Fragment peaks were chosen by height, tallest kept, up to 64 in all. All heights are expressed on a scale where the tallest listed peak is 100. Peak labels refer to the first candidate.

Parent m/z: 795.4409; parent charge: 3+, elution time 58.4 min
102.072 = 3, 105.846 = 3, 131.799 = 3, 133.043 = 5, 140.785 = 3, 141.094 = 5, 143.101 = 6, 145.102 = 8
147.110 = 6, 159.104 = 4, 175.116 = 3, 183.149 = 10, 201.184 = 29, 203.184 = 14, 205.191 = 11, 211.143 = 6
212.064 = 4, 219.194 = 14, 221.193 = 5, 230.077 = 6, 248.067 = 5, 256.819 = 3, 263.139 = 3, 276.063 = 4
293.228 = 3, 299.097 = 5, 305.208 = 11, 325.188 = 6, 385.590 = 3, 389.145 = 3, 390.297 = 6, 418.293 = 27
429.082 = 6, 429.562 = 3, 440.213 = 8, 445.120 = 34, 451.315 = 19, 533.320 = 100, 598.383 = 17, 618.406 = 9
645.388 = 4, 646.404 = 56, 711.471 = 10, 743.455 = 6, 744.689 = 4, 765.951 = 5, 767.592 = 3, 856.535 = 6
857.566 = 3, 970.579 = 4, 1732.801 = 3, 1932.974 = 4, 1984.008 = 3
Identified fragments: 533.320 b2, 646.404 b3, 418.293 b1, 451.315 y1, 598.383 y2, 305.208 whole tag, 711.471 y3, 183.149 int LP-CO, 618.406 a3, 440.213 int PIND, 856.535 b5, 743.455 b4, 211.143 int LP, 390.297 a1, 230.077 int ND, 325.188 int PIN, 248.067 int C(cam)S, 133.043 imm C(cam), 970.579 b6, 276.063 int DC(cam)
Assignment: (itraq8)-LDLPINDC(cam)SNNLLFK(itraq8)
Estimated confidence: 0.99
Mods: an iTRAQ 8-plex tag on the N-terminus, carbamidomethylation on C8 and an iTRAQ 8-plex tag on K15 | Elemental formula: C92[13C]14H174N26[15N]2O31S | Theoretical neutral mass: 2383.3031 Da | Precursor mass error: -0.9 ppm | Explained intensity: 60% | Protein match: CTP synthase 2 (Ctps2, Q5U2N0)

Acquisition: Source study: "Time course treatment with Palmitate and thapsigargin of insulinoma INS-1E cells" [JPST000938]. The sample was taken from Rattus rattus. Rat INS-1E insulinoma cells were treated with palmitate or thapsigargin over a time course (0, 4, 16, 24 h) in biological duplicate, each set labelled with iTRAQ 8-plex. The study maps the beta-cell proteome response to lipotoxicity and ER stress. The sample: material: INS-1E insulinoma cells; strain: INS-1E. Digestion: trypsin. Run on LTQ Orbitrap Velos, fragmented with HCD.